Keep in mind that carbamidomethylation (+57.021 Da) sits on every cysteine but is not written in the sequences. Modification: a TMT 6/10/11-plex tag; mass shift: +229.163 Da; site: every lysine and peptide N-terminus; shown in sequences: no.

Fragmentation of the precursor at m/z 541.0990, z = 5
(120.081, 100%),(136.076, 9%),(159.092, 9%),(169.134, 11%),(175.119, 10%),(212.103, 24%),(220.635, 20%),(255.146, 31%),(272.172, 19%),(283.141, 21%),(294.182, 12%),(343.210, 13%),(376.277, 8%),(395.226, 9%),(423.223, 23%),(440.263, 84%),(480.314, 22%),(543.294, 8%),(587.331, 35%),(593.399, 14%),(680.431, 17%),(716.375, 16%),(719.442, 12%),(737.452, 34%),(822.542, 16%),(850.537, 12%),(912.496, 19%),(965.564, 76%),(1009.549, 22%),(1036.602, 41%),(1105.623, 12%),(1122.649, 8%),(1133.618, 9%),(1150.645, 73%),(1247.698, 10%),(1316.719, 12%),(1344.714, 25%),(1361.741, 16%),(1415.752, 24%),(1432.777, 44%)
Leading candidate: LHLSGIDANPNALFPPVEFPAPR, firm
Modifications: only the fixed ones | Theoretical neutral mass: 2700.4591 Da | Precursor mass error: -0.2 ppm | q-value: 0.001 | Source protein: Fatty acid synthase (FASN, P49327) | Residues: 803-825 | Organism: Homo sapiens | Observed mass: 2700.459 Da
Interpreted peaks:
- 175.12: y1+
- 272.17: y2+
- 343.21: y3+
- 440.26: y4+
- 220.64: y4++
- 587.33: y5+
- 716.38: y6+
- 912.50: y8+
- 1009.55: y9+
- 480.31: b2+
- 593.40: b3+
- 680.43: b4+
- 737.45: b5+
- 850.54: b6+
- 965.56: b7+
- 1036.60: b8+
- 1150.65: b9+
- 1247.70: b10+
- 1361.74: b11+
- 1432.78: b12+
- 255.15: y2-NH3+
- 719.44: b5-H2O+
- 1133.62: b9-NH3+
- 1344.71: b11-NH3+
- 1415.75: b12-NH3+
- 822.54: a6+
- 1122.65: a9+
- 212.10: internal-NP
- 283.14: internal-ANP
- 294.18: internal-PPV
- 423.22: internal-PPVE
- 543.29: internal-PNALF
- 120.08: Imm-F

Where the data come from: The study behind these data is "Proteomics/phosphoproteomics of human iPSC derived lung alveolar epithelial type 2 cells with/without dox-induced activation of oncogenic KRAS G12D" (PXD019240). The specimen is from Homo sapiens. The sample: strain: iPSC line with NKX2-1 GFP and SFTPC tdTomato reporters; material: iPSC-derived alveolar epithelial type 2 cells; genotype: doxycycline-inducible KRAS G12D in AAVS1; extract: whole proteome; tmt mix: doxycycline vs vehicle. Digestion was done with trypsin. The mass spectrometer was Q Exactive HF-X. The software merged each recognised isotope cluster into one peak at charge 1.